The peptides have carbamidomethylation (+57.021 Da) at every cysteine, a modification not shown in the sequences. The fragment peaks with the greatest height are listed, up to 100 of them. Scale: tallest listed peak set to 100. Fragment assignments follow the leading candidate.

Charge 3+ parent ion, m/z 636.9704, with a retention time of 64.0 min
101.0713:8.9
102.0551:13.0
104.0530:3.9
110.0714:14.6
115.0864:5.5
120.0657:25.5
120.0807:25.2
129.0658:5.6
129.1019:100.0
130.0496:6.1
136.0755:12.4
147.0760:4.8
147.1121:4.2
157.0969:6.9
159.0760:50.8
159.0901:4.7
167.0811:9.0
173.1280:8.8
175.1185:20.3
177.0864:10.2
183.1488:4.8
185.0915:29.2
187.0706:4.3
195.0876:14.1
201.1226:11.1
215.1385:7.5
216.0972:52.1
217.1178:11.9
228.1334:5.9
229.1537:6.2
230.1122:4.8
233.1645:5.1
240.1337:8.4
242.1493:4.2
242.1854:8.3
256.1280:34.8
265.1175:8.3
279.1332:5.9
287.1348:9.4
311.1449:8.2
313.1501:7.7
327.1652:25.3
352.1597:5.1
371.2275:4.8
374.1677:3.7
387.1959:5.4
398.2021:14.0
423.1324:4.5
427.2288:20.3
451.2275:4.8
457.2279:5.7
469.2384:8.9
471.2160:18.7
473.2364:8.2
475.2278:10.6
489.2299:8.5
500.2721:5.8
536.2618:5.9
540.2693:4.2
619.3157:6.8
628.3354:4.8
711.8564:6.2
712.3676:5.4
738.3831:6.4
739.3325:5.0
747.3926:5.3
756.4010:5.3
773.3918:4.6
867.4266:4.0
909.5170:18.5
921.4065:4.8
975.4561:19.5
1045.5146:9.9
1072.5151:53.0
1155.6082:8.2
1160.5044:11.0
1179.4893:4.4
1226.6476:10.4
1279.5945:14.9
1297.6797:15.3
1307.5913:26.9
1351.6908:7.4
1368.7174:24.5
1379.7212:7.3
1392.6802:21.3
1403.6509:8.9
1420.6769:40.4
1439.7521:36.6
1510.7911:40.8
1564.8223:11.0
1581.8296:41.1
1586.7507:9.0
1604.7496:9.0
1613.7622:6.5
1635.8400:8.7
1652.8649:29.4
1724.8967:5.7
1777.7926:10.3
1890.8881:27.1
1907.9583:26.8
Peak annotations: 120.0657 [y_1 +T]; 177.0864 [y_2 +G]; 489.2299 [y_6]; 242.1854 [b_2 +IK]; 371.2275 [b_3 +E]; 500.2721 [b_4 +E]; 1307.5913 [b_10]; 1420.6769 [b_11 +L]; 1604.7496 [b_13 +PS]; 102.0551 [y_1-H2O]; 159.0760 [y_2-H2O]; 216.0972 [y_3-H2O]; 287.1348 [y_4-H2O]; 374.1677 [y_5-H2O]; 471.2160 [y_6-H2O]; 1777.7926 [y_16-H2O]; 1403.6509 [b_11-NH3]; 1586.7507 [b_13-H2O]; 1279.5945 [a_10]; 1392.6802 [a_11]; 256.1280 [PSA internal]; 313.1501 [PSAG internal]; 423.1324 [CDF internal]; 473.2364 [DFLP internal]; 101.0713 [Q immonium]; 120.0807 [F immonium]
Candidates, best first:
- IKEEKQECDFLPSAGGT - firm
PTMs: only the fixed ones
Formula: C81H129N21O30S
Theoretical neutral mass: 1907.8935 Da
Mass error: -2.2 ppm
Matched intensity: 32%
Bond coverage: 8 of 16
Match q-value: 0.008
Source protein: Protein transport protein Sec31A (Sec31a, Q3UPL0)
Order not fixed by the main ion series: I1-K2, K5-F10, P12-S13, A14-G15

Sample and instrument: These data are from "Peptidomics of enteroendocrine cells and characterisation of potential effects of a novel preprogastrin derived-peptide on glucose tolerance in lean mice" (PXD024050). The sample originates from Mus musculus. The peptides were measured without protease digestion. Measurements were performed with Q Exactive as the instrument.